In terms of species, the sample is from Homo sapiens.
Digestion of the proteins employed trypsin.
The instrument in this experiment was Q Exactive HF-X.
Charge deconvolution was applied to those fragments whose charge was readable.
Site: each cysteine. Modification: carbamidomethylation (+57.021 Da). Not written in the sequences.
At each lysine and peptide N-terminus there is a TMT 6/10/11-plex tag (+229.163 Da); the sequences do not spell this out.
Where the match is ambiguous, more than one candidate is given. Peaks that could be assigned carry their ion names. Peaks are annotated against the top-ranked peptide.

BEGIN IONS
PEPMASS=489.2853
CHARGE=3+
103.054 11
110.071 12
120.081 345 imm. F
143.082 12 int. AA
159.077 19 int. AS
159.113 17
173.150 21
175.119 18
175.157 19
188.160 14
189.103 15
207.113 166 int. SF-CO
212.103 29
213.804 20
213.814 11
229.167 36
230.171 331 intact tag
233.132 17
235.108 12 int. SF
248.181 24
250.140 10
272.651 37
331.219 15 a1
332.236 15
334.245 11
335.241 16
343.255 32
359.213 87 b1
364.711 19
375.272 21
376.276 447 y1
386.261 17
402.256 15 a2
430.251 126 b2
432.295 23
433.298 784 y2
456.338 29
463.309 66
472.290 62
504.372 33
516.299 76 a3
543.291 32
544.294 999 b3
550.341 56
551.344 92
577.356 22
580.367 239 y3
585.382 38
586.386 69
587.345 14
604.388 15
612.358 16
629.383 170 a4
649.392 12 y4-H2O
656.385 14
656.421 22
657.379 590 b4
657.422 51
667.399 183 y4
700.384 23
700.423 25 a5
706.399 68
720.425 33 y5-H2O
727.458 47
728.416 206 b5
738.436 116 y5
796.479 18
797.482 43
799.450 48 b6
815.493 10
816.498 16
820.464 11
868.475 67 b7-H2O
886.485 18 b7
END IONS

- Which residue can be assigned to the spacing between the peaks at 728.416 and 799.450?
  Gap of 71.034 observed, consistent with residue mass 71.037 for alanine (A).

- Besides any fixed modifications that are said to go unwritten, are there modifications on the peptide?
  No modifications to list.

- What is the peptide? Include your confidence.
  1. EANLAASFGK | high, 99%

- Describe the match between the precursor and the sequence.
  The calculated m/z comes out at 489.2854, for an error of -0.1 ppm.

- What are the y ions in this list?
  y1, y2, y3, y4 and y5.